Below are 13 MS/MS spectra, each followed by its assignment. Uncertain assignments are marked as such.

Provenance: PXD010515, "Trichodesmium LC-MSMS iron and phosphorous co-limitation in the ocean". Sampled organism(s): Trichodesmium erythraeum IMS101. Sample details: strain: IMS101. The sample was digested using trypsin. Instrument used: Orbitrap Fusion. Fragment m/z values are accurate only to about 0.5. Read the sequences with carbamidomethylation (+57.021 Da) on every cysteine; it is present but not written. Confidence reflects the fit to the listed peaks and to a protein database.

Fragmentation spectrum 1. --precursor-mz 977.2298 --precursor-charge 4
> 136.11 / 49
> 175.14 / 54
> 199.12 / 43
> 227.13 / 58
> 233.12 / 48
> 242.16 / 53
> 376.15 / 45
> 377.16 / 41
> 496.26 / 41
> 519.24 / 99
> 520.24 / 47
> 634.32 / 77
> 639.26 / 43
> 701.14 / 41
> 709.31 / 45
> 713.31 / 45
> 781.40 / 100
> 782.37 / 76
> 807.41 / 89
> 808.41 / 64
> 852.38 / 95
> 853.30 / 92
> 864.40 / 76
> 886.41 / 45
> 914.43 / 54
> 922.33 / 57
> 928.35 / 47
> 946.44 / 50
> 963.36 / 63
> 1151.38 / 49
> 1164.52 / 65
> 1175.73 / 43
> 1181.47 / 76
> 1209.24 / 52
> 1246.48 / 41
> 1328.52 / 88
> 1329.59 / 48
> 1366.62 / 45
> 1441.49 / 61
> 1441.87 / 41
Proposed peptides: unidentified

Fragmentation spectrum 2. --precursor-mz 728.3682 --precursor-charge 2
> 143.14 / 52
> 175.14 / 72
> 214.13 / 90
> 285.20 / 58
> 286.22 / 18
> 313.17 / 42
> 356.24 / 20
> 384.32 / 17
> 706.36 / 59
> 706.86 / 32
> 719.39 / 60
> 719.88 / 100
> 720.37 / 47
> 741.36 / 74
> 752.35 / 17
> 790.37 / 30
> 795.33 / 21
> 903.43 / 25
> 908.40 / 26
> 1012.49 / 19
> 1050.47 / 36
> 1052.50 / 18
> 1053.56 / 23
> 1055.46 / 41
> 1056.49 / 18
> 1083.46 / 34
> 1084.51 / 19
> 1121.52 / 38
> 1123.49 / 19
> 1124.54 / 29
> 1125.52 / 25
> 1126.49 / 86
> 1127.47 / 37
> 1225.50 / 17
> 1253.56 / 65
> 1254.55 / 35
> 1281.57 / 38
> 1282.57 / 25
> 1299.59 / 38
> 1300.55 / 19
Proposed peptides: unidentified

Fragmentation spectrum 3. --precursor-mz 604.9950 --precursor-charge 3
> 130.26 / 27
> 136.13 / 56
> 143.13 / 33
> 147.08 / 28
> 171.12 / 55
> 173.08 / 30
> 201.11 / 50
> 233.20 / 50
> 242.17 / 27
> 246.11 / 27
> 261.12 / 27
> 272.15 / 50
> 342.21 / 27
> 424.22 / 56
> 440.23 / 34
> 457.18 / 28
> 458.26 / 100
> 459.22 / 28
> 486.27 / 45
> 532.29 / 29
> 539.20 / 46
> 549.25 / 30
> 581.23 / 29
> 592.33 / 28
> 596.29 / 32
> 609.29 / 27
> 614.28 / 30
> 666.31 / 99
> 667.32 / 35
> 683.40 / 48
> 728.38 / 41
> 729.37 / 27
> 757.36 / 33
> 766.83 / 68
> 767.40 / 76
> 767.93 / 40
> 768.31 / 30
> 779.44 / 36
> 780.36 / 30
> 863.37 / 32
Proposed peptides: no confident match

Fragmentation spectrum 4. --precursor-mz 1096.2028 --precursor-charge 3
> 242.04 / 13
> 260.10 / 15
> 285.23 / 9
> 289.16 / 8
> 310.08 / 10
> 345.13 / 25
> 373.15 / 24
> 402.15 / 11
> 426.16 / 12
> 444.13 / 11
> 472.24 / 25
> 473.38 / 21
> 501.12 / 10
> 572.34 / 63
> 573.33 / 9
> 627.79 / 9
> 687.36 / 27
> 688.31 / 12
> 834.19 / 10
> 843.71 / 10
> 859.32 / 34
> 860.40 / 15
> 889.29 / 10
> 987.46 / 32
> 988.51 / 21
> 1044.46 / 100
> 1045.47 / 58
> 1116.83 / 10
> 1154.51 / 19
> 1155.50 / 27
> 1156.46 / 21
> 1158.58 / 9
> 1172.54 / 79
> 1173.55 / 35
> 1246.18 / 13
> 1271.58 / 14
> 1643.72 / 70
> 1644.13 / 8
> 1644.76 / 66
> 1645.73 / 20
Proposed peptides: none found

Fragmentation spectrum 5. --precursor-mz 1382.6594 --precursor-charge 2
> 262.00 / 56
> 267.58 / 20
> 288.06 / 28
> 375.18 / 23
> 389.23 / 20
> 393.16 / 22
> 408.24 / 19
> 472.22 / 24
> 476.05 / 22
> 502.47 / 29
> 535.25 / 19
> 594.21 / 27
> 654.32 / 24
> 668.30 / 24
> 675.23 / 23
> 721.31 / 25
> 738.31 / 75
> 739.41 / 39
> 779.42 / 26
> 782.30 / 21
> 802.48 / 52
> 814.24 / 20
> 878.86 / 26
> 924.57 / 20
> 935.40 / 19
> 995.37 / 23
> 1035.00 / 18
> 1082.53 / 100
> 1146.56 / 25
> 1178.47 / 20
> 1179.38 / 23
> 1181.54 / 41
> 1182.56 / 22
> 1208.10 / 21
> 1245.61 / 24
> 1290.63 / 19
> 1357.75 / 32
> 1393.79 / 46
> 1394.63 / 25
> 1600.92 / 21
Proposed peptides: unknown

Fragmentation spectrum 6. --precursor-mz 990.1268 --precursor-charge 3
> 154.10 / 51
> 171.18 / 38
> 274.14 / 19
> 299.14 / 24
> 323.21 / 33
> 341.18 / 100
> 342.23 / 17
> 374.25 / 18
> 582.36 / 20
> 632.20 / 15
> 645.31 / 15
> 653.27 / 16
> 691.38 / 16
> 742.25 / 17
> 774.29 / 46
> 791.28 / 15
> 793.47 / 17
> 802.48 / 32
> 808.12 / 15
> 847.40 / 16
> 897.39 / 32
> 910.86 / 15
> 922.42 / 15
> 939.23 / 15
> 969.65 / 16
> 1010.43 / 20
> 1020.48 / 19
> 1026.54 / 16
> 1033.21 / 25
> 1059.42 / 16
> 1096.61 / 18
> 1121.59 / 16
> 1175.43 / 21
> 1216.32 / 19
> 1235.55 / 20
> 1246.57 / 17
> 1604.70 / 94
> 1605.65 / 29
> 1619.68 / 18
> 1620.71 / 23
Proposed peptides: none found

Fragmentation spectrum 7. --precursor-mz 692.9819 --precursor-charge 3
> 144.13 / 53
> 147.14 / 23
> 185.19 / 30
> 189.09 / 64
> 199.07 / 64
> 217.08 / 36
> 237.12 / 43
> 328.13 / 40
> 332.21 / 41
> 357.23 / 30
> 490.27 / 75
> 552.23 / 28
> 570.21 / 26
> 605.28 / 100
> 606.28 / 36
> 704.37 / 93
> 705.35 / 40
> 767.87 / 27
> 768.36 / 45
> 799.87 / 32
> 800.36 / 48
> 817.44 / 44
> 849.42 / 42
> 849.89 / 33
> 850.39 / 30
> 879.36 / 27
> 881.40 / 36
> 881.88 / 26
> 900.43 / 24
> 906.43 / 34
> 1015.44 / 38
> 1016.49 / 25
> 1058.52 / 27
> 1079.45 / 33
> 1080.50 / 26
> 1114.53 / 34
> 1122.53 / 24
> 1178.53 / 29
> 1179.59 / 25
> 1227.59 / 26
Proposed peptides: none found

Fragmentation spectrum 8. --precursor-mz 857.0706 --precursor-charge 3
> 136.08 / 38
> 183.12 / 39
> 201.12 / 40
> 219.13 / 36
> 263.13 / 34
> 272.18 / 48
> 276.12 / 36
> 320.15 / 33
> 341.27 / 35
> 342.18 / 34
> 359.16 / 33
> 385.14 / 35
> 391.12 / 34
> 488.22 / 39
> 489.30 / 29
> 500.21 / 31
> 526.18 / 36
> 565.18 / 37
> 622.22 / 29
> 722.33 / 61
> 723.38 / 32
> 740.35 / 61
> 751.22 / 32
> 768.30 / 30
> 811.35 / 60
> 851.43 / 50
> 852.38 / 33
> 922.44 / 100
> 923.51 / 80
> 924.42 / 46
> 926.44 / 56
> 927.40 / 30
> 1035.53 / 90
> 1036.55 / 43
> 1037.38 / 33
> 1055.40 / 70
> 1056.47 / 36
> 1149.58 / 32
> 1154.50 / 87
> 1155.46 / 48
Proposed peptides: no confident match

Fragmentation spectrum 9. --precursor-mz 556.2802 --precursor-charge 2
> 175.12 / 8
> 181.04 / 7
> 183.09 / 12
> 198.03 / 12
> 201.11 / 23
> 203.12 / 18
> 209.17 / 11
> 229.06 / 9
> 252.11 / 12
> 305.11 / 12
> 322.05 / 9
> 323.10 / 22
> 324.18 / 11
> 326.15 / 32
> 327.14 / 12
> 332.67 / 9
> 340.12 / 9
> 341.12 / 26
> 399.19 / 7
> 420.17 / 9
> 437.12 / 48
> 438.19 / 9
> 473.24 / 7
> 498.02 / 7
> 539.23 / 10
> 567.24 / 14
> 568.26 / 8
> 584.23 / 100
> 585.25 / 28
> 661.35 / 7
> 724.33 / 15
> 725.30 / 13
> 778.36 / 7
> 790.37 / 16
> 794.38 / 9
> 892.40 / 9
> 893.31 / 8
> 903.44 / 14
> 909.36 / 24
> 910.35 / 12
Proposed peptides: unassigned

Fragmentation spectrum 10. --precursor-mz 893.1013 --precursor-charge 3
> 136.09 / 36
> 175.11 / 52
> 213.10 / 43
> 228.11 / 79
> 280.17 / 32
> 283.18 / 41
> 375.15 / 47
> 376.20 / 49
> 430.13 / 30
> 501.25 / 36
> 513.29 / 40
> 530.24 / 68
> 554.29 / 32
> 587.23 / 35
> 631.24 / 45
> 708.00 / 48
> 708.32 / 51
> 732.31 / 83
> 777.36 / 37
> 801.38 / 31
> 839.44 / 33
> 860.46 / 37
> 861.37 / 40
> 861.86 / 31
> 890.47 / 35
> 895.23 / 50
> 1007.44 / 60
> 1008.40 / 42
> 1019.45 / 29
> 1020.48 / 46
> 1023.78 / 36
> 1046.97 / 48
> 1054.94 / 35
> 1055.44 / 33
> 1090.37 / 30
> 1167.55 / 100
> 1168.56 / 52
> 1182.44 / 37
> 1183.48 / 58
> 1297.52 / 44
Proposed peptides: none found

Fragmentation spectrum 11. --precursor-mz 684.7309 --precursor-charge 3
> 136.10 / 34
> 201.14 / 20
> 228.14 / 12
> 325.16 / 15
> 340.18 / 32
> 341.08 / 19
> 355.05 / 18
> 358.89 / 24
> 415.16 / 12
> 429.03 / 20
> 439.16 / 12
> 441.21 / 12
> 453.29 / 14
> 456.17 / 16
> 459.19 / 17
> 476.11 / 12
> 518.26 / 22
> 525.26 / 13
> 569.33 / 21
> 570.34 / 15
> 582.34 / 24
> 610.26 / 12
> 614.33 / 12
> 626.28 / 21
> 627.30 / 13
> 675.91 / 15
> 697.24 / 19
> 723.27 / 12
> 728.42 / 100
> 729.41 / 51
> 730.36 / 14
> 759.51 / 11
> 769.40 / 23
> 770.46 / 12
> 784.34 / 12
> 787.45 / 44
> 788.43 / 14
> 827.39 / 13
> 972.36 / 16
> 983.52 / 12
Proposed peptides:
  KTIILMSPVQNVPIELEK | 0.90
Chemical formula: C93H162N22O27S | Backbone bonds with an ion: 7 of 17 | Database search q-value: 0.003 | Protein: Uncharacterized AAA domain-containing protein ycf46 (Tery_1047, Q117A5) | Location: 118-135
Peak annotations:
> 136.10 / 34 = ?
> 201.14 / 20 = ?
> 228.14 / 12 = ?
> 325.16 / 15 = b3-H2O
> 340.18 / 32 = ?
> 341.08 / 19 = ?
> 355.05 / 18 = ?
> 358.89 / 24 = ?
> 415.16 / 12 = ?
> 429.03 / 20 = ?
> 439.16 / 12 = ?
> 441.21 / 12 = ?
> 453.29 / 14 = ?
> 456.17 / 16 = b4
> 459.19 / 17 = ?
> 476.11 / 12 = ?
> 518.26 / 22 = y4
> 525.26 / 13 = ?
> 569.33 / 21 = b5
> 570.34 / 15 = ?
> 582.34 / 24 = ?
> 610.26 / 12 = ?
> 614.33 / 12 = y5-NH3
> 626.28 / 21 = ?
> 627.30 / 13 = ?
> 675.91 / 15 = ?
> 697.24 / 19 = ?
> 723.27 / 12 = ?
> 728.42 / 100 = y6
> 729.41 / 51 = y6 M+1
> 730.36 / 14 = ?
> 759.51 / 11 = ?
> 769.40 / 23 = b7-H2O
> 770.46 / 12 = ?
> 784.34 / 12 = ?
> 787.45 / 44 = b7
> 788.43 / 14 = b7 M+1
> 827.39 / 13 = y7
> 972.36 / 16 = ?
> 983.52 / 12 = b9

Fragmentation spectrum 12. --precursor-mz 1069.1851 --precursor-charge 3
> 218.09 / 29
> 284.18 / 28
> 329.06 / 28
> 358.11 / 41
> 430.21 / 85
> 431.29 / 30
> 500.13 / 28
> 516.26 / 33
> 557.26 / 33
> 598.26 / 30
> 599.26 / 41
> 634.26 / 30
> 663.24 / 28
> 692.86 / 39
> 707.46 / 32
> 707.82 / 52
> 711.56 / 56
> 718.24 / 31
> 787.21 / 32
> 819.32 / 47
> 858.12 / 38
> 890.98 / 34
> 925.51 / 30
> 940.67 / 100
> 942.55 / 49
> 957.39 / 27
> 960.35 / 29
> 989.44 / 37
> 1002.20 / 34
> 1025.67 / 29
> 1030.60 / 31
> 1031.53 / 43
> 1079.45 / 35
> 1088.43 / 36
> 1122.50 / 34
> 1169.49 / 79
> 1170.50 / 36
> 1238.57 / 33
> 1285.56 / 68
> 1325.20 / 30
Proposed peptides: none found

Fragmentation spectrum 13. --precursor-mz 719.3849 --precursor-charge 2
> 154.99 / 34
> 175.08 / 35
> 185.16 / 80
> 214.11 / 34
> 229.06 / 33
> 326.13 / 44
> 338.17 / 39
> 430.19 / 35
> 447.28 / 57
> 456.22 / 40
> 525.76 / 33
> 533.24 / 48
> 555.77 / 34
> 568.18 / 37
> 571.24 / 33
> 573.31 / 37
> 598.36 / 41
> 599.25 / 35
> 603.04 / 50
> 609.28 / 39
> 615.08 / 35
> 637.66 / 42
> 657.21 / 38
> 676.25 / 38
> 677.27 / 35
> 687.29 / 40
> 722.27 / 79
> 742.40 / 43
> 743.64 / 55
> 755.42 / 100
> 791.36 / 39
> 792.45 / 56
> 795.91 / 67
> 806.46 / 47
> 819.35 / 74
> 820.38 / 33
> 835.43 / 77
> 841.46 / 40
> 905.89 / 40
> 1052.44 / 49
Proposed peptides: unknown